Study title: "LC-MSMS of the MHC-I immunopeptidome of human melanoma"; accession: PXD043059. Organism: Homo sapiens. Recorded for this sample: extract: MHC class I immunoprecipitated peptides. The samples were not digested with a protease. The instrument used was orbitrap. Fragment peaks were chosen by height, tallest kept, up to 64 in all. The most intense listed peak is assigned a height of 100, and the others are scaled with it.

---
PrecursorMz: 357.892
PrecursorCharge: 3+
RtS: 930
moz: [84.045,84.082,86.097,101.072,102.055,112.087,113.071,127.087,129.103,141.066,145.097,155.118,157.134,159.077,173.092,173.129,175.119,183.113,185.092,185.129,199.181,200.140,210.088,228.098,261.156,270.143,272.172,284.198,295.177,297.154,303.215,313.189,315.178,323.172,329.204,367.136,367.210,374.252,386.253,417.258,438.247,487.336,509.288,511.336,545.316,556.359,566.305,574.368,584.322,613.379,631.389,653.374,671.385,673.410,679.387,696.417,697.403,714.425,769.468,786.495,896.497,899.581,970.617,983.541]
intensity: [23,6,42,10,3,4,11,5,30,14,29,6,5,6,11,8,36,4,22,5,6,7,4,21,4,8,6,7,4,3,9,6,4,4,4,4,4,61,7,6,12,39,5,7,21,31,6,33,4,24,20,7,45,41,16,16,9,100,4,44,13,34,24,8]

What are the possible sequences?
1) TAILKQKNR, probability 0.99

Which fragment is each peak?
786.495 [y6] | 86.097 [L/I immonium] | 673.410 [y5] | 175.119 [y1] | 899.581 [y7] | 145.097 [a2] | 970.617 [y8] | 84.045 [Q-NH3 immonium] | 545.316 [y4] | 173.092 [b2] | 101.072 [Q immonium] | 417.258 [y3] | 84.082 [K-NH3 immonium] | 112.087 [R-NH3 immonium] | 769.468 [y6-NH3]

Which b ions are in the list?
b2.